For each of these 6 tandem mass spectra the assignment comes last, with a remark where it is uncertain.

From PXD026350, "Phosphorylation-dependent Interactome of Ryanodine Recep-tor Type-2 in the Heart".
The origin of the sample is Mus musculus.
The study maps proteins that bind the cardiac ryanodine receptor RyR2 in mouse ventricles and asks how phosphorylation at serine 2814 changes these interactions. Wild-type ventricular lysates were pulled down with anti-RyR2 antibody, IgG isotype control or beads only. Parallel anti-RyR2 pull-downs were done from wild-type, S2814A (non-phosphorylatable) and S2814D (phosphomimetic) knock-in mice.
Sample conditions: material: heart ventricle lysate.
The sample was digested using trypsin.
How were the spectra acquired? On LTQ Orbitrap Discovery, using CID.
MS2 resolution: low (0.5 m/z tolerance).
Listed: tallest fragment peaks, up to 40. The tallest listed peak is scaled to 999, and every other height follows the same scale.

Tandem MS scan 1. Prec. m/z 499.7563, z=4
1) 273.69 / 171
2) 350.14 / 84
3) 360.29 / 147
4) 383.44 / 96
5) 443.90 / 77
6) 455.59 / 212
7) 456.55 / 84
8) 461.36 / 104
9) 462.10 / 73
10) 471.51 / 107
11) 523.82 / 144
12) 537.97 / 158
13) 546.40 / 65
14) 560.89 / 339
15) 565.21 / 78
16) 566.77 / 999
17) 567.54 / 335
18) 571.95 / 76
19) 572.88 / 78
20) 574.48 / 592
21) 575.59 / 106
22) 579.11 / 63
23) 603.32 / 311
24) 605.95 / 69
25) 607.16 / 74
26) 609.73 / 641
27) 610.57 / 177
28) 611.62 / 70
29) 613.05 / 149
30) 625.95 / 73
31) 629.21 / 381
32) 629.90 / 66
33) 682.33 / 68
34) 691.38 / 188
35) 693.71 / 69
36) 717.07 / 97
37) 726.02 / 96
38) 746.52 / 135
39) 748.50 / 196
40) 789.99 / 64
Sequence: [Carbamidomethyl]-LKSDNYATHYAESVKGR
Reliability: 0.65
Identified fragments:
y3	360.29
y5	546.40
y5²⁺	273.69
y7	746.52
y9²⁺	523.82
y10²⁺	574.48
y10³⁺	383.44
y11²⁺	609.73
y12²⁺	691.38
y12³⁺	461.36
y13²⁺	748.50
y14³⁺	537.97
y15³⁺	566.77
b10²⁺	625.95
b12²⁺	726.02
y12-H2O²⁺	682.33
b12-H2O²⁺	717.07

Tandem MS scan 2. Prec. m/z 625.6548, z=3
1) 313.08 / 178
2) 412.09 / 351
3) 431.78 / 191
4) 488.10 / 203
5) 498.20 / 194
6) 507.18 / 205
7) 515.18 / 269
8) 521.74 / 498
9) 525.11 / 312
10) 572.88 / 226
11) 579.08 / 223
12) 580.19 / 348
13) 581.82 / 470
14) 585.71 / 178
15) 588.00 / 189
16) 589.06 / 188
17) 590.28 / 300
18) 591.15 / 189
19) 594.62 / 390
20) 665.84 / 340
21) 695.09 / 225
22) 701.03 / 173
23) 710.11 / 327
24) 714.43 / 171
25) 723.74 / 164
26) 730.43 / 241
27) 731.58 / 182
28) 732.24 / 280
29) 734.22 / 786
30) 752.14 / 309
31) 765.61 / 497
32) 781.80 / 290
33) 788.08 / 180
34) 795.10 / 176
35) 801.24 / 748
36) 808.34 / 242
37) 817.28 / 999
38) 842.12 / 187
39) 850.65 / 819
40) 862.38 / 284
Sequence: [Carbamidomethyl]-AIAVLTSGGDAQGM[Oxidation]NAAVR
Reliability: 0.40
Identified fragments:
y7	734.22
y8	862.38
y8²⁺	431.78
y12²⁺	581.82
y15²⁺	732.24
y16²⁺	781.80
y17²⁺	817.28
b3	313.08
b4	412.09
b15²⁺	730.43
b16²⁺	765.61
b17²⁺	801.24
b18²⁺	850.65
b11-H2O²⁺	498.20
b11²⁺ or b5-H2O	507.18
b5 or y10²⁺	525.11

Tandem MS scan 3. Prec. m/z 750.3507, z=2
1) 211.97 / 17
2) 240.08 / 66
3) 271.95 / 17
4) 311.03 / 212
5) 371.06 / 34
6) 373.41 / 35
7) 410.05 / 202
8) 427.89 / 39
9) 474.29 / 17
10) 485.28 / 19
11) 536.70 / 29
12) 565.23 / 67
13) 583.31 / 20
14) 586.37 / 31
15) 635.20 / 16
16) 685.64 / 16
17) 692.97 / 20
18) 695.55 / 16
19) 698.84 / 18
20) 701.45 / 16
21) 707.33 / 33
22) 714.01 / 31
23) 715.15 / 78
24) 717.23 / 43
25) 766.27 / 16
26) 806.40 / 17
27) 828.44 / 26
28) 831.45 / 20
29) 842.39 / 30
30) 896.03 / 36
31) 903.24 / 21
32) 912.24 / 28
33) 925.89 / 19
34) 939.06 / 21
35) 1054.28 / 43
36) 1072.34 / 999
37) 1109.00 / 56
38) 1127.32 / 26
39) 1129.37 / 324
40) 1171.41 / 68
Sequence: unknown

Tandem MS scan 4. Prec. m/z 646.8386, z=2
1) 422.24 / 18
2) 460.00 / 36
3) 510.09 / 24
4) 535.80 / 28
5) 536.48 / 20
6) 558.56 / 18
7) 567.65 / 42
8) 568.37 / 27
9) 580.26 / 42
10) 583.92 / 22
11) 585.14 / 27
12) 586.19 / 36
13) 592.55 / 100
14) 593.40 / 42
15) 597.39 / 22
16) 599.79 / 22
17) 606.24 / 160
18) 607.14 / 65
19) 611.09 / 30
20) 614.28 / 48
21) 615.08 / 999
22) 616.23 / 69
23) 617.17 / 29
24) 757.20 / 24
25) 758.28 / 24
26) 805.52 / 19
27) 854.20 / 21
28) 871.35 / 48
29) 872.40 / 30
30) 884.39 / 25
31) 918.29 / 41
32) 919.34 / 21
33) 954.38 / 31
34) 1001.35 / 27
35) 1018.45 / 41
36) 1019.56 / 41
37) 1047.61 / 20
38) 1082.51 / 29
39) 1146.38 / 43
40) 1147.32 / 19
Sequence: [Carbamidomethyl]-TSELRLNM[Oxidation]QK
Reliability: 0.40
Identified fragments:
y7	918.29
y9²⁺	567.65
b6	757.20
b7	871.35
b8	1018.45
b9	1146.38
b7-NH3	854.20
b8-NH3	1001.35
b7+i	872.40
y7+i	919.34
b9+i	1147.32

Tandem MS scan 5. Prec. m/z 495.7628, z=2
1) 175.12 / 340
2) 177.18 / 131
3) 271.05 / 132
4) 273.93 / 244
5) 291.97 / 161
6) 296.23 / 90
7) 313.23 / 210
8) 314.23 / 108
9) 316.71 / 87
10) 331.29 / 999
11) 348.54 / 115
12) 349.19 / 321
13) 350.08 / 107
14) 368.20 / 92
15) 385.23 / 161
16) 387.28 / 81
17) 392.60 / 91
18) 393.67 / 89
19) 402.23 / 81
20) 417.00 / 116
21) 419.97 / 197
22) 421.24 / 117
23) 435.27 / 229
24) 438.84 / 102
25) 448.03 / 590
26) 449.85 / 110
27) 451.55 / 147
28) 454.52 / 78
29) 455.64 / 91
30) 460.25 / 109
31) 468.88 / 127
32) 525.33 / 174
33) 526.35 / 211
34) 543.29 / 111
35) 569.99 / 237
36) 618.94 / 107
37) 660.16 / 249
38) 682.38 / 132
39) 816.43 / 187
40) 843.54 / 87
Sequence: no peptide assigned

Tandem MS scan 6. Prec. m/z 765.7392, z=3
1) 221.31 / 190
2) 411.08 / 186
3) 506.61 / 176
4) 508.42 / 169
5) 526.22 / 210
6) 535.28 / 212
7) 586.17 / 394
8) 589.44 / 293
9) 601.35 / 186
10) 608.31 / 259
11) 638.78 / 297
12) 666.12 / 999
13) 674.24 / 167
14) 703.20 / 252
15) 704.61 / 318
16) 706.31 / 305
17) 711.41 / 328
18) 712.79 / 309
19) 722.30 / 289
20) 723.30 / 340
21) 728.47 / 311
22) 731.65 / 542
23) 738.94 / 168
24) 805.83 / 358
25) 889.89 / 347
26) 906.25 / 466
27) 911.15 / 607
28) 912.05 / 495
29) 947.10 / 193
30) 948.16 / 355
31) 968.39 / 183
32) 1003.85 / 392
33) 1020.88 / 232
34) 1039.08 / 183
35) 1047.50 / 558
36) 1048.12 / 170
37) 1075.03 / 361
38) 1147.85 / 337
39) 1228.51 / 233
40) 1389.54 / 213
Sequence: [Carbamidomethyl]-SGSLAAESIFKQLTSENLQSK
Reliability: 0.50
Identified fragments:
y5	589.44
y7	805.83
y10	1147.85
y11²⁺	638.78
y19²⁺	1047.50
b10	1020.88
b17²⁺	911.15
b20²⁺	1075.03
y12-H2O²⁺	703.20